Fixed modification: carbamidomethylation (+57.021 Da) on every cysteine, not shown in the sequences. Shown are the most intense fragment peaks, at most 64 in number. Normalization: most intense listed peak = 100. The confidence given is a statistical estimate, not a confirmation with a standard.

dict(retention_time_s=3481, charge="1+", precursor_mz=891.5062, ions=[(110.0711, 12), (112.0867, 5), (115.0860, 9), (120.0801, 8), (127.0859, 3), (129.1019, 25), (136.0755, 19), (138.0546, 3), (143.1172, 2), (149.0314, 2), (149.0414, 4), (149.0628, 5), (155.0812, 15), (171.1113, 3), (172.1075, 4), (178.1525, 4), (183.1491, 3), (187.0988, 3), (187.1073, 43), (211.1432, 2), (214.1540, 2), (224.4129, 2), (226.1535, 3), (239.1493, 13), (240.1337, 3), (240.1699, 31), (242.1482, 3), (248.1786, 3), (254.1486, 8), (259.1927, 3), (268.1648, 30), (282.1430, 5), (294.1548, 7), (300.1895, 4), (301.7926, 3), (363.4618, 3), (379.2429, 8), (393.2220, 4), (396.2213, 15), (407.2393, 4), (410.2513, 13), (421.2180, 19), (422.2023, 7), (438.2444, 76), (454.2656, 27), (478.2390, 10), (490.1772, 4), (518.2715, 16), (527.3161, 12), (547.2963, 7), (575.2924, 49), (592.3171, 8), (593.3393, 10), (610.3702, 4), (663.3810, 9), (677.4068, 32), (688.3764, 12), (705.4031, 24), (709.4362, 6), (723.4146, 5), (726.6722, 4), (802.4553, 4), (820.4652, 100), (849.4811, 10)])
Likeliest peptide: (pyro)-QAVRPGLPA, firm
Molecular formula: C40H66N12O11 | Share of listed intensity explained: 53% | Bond coverage: 6 of 8 | Protein match: Vacuolar protein sorting-associated protein 18 homolog (VPS18, Q9P253) | Location: 881-889 | Order taken from the database: Q1-A2, P5-G6
Fragment assignments: immonium R-NH3 at 112.09, int. AV-CO at 143.12, a2 at 155.08, int. AV at 171.11, int. LP-CO at 183.15, y2 at 187.11, int. LP at 211.14, a3 at 254.15, int. PGL at 268.16, b3 at 282.14, y3 at 300.19, a4 at 410.25, b4-NH3 at 421.22, b4 at 438.24, y5 at 454.27, b5-NH3 at 518.27, b6-NH3 at 575.29, b6 at 592.32, y6-NH3 at 593.34, y6 at 610.37, a7 at 677.41, b7-NH3 at 688.38, b7 at 705.40, y7 at 709.44, b8 at 802.46

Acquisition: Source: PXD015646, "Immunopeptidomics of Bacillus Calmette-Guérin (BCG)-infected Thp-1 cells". The sample: organism: Homo sapiens infected with Mycobacterium bovis BCG; strain: THP-1; material: macrophage-like cells (PMA-differentiated); treatment: infection with BCG-GFP; extract: HLA class I-bound peptides (W6/32 immunoprecipitation); fraction: pooled even HPLC fractions. Data were acquired on peptides that had not been treated with a protease. Analysis was carried out on Orbitrap Fusion Lumos.